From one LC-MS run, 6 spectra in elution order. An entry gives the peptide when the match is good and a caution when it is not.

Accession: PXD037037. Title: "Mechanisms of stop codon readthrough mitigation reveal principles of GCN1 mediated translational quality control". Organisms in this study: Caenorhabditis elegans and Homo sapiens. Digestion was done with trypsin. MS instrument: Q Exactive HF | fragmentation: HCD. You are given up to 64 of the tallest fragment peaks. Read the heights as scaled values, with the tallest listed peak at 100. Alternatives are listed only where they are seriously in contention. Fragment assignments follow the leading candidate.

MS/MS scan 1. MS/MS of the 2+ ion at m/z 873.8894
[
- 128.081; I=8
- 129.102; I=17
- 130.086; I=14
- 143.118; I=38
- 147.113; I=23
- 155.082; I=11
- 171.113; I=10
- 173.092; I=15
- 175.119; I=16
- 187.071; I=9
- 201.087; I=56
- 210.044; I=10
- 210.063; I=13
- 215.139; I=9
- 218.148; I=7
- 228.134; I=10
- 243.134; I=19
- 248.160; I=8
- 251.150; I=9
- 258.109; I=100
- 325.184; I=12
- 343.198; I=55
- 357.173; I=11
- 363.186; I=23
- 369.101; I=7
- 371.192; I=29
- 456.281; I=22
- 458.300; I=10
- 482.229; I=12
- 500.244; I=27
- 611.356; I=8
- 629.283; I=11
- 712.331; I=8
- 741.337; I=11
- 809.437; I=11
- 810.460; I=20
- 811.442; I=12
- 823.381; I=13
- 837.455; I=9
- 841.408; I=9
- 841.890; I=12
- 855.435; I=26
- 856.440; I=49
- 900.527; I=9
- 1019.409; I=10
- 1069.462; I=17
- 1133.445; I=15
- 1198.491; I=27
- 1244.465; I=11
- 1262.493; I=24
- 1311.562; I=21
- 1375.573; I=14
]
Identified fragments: y1 147.11, y3 363.19, y4 500.24, y5 629.28, y8 1019.41, y9 1133.45, y10 1262.49, y11 1375.57, b2 201.09, b3 258.11, b4 371.19, y1-H2O 129.10, y1-NH3 130.09, y4-H2O 482.23, y10-CH4SO 1198.49, y10-H2O 1244.47, a2 173.09, a4 343.20, int GI-CO 143.12, int GI 171.11, int EG 187.07, int LE-CO 215.14, int LE 243.13, int LEN 357.17
Possible peptides:
1. AEGILENDQM[Oxidation]EHSEK via the M+1 peak	0.99

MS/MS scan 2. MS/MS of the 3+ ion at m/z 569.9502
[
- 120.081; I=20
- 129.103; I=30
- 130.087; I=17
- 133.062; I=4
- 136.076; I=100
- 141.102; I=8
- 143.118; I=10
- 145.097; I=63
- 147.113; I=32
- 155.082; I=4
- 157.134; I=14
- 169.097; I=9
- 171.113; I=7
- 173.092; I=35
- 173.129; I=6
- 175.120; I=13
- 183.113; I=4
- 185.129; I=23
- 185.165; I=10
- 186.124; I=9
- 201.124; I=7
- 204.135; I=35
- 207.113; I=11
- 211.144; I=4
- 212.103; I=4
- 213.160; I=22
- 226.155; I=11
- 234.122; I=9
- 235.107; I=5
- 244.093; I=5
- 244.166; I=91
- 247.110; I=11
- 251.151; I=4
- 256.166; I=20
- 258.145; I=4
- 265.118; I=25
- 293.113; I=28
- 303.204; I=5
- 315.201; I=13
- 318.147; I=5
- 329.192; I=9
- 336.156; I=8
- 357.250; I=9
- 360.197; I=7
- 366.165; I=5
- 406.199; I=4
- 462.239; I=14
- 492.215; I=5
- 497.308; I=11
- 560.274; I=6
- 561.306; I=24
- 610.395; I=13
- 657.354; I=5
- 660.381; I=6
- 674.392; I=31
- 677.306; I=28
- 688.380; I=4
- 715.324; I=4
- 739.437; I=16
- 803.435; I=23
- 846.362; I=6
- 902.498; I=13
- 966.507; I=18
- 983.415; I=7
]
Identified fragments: none made
Possible peptides: unidentified

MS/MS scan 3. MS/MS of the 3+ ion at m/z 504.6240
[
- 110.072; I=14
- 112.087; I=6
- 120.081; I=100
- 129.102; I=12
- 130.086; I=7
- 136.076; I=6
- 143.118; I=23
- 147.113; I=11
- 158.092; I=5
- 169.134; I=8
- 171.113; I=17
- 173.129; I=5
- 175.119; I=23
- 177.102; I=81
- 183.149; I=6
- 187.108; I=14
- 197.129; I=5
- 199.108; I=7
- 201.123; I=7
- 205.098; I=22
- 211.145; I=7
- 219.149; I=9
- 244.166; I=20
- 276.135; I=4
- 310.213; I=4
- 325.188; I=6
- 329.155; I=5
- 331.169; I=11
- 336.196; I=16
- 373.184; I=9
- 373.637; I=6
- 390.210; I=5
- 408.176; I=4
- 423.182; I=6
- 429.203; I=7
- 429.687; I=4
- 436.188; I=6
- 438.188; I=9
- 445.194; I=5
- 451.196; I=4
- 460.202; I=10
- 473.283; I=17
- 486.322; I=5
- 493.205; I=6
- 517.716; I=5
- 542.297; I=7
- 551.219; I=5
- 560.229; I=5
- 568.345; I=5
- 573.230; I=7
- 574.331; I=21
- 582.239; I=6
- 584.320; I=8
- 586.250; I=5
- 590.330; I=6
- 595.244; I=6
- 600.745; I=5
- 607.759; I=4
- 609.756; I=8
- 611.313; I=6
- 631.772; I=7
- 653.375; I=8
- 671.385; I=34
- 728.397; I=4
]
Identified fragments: y1 175.12, y5 473.28, y6 574.33, y7 671.39, y7(2+) 336.20, b4 429.20, b5 542.30, b7 728.40, b12(2+) 584.32, y1-NH3 158.09, y7-H2O 653.38, imm. R-NH3 112.09
Possible peptides:
1. GNK[Carboxymethyl]ALVSLPTGAGIR	0.70

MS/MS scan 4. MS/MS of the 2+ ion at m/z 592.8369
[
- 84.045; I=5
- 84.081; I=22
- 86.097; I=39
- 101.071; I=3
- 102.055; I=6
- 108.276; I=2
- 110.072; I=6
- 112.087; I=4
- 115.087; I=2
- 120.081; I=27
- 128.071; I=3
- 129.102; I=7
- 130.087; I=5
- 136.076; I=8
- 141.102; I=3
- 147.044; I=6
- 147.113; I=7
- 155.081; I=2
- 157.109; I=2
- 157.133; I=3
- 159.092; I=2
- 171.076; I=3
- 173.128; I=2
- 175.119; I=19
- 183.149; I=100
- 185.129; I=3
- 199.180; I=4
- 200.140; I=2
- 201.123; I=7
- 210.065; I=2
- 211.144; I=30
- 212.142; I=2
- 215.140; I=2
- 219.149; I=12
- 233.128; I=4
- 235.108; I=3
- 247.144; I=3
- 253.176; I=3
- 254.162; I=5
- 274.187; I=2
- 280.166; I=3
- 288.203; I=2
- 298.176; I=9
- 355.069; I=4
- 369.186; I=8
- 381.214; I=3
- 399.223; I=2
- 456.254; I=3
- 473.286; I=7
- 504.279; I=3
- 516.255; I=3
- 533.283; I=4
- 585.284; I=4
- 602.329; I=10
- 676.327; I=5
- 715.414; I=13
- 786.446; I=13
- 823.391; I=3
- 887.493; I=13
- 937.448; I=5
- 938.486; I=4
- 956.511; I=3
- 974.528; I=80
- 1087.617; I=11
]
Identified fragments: y1 175.12, y2 288.20, y4 473.29, y5 602.33, y6 715.41, y7 786.45, y8 887.49, y9 974.53, y10 1087.62, b2 211.14, b3 298.18, b4 399.22, y1-H2O 157.11, y4-NH3 456.25, y9-H2O 956.51, b3-H2O 280.17, b4-H2O 381.21, a2 183.15, int AI-CO 157.13, int IS-CO 173.13, int AI 185.13, int IS 201.12, imm. E-H2O 84.05, imm. L/I 86.10, imm. E 102.06, imm. R-NH3 112.09
Possible peptides:
1. PISTAIENALR	0.99

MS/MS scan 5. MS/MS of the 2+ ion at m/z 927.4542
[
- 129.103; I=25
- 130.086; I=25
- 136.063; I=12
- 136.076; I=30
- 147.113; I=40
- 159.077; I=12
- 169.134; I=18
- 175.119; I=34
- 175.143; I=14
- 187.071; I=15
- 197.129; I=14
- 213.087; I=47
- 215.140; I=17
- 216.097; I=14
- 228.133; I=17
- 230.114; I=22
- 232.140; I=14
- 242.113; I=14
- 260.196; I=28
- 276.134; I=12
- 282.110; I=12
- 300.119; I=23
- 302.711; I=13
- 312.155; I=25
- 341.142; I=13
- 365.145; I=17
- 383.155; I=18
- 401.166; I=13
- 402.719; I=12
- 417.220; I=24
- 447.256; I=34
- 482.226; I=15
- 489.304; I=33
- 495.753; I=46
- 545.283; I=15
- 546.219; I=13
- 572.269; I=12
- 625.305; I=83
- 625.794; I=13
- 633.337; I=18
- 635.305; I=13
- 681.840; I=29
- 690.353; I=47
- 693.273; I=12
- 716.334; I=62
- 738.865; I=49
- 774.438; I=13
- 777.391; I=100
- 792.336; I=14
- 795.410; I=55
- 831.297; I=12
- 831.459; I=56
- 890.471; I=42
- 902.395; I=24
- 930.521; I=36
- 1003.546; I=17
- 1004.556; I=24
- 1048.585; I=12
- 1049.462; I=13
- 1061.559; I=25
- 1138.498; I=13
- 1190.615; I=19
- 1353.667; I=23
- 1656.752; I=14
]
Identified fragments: y1 147.11, y2 260.20, y4 489.30, y7 774.44, y8 831.46, y9 930.52, y10 1061.56, y11 1190.62, y12 1353.67, y15 1656.75, b2 197.13, b3 312.16, b7 792.34, y1-H2O 129.10, y1-NH3 130.09, b5-H2O 482.23, a2 169.13, int GGL 228.13, int PDS-H2O 282.11, int PDS 300.12, int PDST 401.17, int PDSTYE 693.27, imm. Y 136.08
Possible peptides:
1. VPDSTYEMVGGLDTQIK via the M+1 peak	0.99

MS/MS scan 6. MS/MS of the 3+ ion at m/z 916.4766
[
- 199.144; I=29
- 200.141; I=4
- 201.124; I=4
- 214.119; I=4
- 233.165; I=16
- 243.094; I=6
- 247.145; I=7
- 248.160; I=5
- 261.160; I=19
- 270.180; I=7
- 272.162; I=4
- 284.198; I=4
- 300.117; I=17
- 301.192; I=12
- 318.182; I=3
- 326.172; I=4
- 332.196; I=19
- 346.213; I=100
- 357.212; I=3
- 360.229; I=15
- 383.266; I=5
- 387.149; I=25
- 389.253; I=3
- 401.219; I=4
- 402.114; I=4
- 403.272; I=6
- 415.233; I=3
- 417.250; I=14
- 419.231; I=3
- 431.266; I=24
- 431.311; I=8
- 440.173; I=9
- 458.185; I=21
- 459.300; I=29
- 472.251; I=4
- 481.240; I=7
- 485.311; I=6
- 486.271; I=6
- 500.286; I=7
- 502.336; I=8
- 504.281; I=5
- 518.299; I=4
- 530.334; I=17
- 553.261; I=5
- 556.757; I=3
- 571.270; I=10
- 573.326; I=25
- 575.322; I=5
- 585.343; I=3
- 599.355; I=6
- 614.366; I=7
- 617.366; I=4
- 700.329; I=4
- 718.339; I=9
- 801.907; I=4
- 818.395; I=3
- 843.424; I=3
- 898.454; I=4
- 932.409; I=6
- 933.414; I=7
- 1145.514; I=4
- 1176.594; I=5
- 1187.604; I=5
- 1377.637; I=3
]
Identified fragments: y2 248.16, y5 573.33, b2 214.12, b10 1145.51, b15-NH3(2+) 843.42
Possible peptides:
1. NVPAYERAEDPTFVLQNNIPLDTK via the M+3 peak	0.45